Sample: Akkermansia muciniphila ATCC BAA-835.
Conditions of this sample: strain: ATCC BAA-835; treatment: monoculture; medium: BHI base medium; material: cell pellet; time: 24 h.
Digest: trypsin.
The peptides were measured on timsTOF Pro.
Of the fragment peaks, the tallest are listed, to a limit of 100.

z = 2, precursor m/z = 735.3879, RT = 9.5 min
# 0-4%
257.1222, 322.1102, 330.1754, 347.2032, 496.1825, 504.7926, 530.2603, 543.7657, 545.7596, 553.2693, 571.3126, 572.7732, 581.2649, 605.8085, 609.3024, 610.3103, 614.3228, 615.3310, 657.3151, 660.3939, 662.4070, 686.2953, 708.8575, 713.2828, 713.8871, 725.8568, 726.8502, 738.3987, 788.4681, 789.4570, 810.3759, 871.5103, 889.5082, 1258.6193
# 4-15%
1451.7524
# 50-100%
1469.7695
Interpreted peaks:
- y3-17, 330.1754
- y3, 347.2032
- a5, 553.2693
- b5, 581.2649
- y11-17^2, 605.8085
- y11^2, 614.3228
- y6, 660.3939
- y7, 788.4681
- b7, 810.3759
- y8-18, 871.5103
- y8, 889.5082
- precursor, 1469.7695
Hits: {"IESNHTQTVLATR": "90%"}
Molecular formula: C61H104N20O22
Error: -1.5 ppm
Share of listed intensity explained: 74%
Backbone bonds with an ion: 5 of 12
From protein: non-specific serine/threonine protein kinase (Amuc_1421, B2UKX1)
Position in protein: 226-238
Protein's organism: Akkermansia muciniphila
Order not shown by the fragments: I1-E2, S3-H5, T8-L10, A11-R13